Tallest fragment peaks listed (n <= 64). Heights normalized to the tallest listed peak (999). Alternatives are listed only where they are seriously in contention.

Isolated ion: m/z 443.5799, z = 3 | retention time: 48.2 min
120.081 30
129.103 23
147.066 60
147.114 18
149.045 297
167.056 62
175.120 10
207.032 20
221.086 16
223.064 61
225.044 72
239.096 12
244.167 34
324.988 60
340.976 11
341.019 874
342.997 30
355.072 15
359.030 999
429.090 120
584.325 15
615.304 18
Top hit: QMKPFLGPWPK
Assignment confidence: strong, 90%
PTMs: none
Molecular formula: C65H97N15O13S
Calculated mass: 1327.7111 Da
Precursor mass error: +5.1 ppm
Cleavages seen: 3 of 10
Source protein: Altered inheritance of mitochondria protein 9, mitochondrial (AIM9, P40053)
Species: Saccharomyces cerevisiae
Residues the ladder does not order: Q1-L6, G7-W9
Peak annotations: {"120.081": "imm. F", "129.103": "y1-H2O", "147.114": "y1", "244.167": "y2", "584.325": "y5", "615.304": "b5-NH3"}

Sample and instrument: Sample origin: Saccharomyces cerevisiae. Conditions of this sample: material: mitochondria; genotype: wild type; method: Orbitrap Exploris 480, DDA positive mode. Proteolysis: trypsin. Fragmentation method: HCD.